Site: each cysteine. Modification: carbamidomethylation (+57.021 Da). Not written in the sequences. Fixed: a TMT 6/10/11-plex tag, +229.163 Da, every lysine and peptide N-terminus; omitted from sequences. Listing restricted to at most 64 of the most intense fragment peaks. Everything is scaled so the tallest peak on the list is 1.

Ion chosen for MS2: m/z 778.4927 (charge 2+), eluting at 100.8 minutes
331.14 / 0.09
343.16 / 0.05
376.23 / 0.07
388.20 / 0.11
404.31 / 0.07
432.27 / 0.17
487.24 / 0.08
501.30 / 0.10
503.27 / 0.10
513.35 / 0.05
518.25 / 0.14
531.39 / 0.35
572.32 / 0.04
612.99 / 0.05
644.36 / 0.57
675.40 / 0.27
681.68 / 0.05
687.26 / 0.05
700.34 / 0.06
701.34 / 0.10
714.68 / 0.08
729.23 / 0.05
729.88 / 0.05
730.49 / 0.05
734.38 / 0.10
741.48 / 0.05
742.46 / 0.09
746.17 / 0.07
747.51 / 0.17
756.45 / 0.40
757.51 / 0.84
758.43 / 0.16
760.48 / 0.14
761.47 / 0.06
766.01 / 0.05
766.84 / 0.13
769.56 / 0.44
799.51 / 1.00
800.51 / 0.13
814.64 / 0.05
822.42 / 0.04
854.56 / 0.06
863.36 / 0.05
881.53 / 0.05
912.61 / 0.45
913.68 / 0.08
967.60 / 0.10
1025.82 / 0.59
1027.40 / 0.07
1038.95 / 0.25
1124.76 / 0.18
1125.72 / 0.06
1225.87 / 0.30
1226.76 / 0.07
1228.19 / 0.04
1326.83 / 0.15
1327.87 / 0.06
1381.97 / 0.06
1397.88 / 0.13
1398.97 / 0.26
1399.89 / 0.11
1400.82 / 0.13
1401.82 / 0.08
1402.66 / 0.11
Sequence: TTVILPLAPFVR 99%
Modifications: only the fixed ones; Elemental formula: C72[13C]4H127N16[15N]O17; Precursor mass error: +0.5 ppm; Intensity explained: 60%; Protein match: Neural cell adhesion molecule L1-like protein (CHL1, O00533); Protein positions: 670-681; Species: Homo sapiens; Neutral mass: 1554.971 Da; Order not fixed by the main ion series: P9-V11
Assigned peaks:
* 799.51 = y_7
* 757.51 = b_5
* 1025.82 = y_9
* 644.36 = b_4
* 912.61 = y_8
* 769.56 = p-H2O++
* 531.39 = b_3
* 1225.87 = y_11
* 1124.76 = y_10
* 432.27 = b_2
* 758.43 = b_5 13C
* 518.25 = y_4
* 800.51 = y_7 13C
* 503.27 = a_3
* 967.60 = b_7
* 501.30 = y_4-NH3
* 331.14 = b_1
* 913.68 = y_8 13C
* 1226.76 = y_11 13C
* 1381.97 = b_11
* 854.56 = b_6
* 1125.72 = y_10 13C
* 572.32 = y_5-NH3

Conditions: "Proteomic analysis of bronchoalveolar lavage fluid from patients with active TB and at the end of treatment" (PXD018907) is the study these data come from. Species of origin: Homo sapiens. BALF supernatant filtered, concentrated, albumin/IgG depleted, acetone precipitated, FASP trypsin digestion, TMT 10-plex labelling, pooled, C18 StageTip high-pH fractionation (10 fractions); nanoLC C18, Orbitrap Fusion Lumos, positive DDA SPS-MS3. The sample: material: bronchoalveolar lavage fluid supernatant; mixed groups: active TB pretreatment and end of treatment in one TMT set; extract: albumin and IgG depleted, C18 StageTip fractionated peptides; fraction: fraction 10. The proteins were cleaved with trypsin. MS instrument: Orbitrap Fusion Lumos | fragmentation: CID. MS2 resolution: low (0.5 m/z tolerance).